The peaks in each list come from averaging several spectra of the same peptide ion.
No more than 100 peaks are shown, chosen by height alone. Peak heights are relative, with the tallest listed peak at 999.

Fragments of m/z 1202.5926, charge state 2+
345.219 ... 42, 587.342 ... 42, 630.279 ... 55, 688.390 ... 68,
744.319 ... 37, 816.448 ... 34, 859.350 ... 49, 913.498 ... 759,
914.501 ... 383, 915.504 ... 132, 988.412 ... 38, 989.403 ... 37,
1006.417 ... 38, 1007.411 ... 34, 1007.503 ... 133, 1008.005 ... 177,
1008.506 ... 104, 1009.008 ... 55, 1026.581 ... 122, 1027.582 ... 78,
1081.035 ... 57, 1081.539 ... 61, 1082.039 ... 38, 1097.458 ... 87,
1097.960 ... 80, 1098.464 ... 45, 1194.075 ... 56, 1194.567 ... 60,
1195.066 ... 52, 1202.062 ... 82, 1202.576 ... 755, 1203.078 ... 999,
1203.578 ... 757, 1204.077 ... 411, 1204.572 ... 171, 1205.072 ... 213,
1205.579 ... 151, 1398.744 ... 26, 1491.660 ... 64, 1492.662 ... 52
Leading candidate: ENFPAANDFGSEVIPGATEIGLR - confident
Mods: none
Calculated mass: 2403.1707 Da
Bond coverage: 12 of 22
Marked peaks: 345.22 y(3) | 587.34 y(5) | 630.28 b(6) | 688.39 y(6) | 744.32 b(7) | 816.45 y(8) | 859.35 b(8) | 913.50 y(9) | 914.50 y(9) M+1 | 915.50 y(9) M+2 | 988.41 b(9)-H2O | 989.40 b(9)-H2O M+1 | 1006.42 b(9) | 1007.41 b(9) M+1 | 1007.50 y(20)^2 | 1008.01 y(20)^2 M+1 | 1008.51 y(20)^2 M+2 | 1009.01 y(20)^2 M+3 | 1026.58 y(10) | 1027.58 y(10) M+1 | 1081.04 y(21)^2 | 1081.54 y(21)^2 M+1 | 1082.04 y(21)^2 M+2 | 1194.08 precursor-NH3^2 | 1194.57 precursor-NH3^2 M+1 | 1195.07 precursor-NH3^2 M+2 | 1202.58 precursor^2 | 1203.08 precursor^2 M+1 | 1203.58 precursor^2 M+2 | 1204.08 precursor^2 M+3 | 1398.74 y(14) | 1491.66 b(14) | 1492.66 b(14) M+1

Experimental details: Species of origin: Zea mays. Fragmentation: CID.